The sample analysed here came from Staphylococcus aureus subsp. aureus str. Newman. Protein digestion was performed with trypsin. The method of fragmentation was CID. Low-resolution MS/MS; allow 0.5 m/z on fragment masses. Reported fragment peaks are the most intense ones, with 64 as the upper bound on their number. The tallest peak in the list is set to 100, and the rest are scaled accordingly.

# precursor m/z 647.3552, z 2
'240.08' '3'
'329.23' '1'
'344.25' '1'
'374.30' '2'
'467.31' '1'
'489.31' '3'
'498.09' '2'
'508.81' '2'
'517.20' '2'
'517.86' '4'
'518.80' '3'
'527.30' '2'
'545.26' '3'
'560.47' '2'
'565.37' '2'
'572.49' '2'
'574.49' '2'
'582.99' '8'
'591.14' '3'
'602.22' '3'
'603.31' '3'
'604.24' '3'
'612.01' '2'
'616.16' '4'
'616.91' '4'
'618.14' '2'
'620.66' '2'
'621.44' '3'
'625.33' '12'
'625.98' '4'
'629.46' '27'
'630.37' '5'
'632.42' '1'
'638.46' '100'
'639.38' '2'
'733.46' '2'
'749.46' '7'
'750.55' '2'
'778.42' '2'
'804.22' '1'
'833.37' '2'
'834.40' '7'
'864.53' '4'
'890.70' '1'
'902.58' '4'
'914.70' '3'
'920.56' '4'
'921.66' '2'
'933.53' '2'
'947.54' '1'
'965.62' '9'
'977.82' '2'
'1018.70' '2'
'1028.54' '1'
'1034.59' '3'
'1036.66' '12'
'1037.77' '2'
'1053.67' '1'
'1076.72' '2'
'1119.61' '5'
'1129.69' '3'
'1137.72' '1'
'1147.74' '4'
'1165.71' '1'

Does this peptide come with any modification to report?
The answer is no.

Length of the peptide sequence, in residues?
Peptide length = 11 residues.

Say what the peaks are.
374.30 is y3 +KVK; 489.31 is y4 +D; 749.46 is y6 +FI; 864.53 is y7 +D; 965.62 is y8 +T; 1036.66 is y9 +A; 582.99 is y10^2+ +K; 545.26 is b5; 920.56 is b8 +FID; 1018.70 is y9-18; 240.08 is b2-18; 527.30 is b5-18; 902.58 is b8-18; 1129.69 is b10-18; 1119.61 is a10; 638.46 is precursor-18^2+; 750.55 is y6 13C; 921.66 is b8 13C; 1037.77 is y9 13C

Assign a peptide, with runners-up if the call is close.
EKATDFIDKVK - 99%

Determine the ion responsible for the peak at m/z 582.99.
m/z 582.99, ion y10^2+, the last 10 residues (KATDFIDKVK), charge 2+.

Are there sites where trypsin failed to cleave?
2, after K2 and K9.

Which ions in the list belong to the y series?
y3, y4, y6, y7, y8, y9 and y10.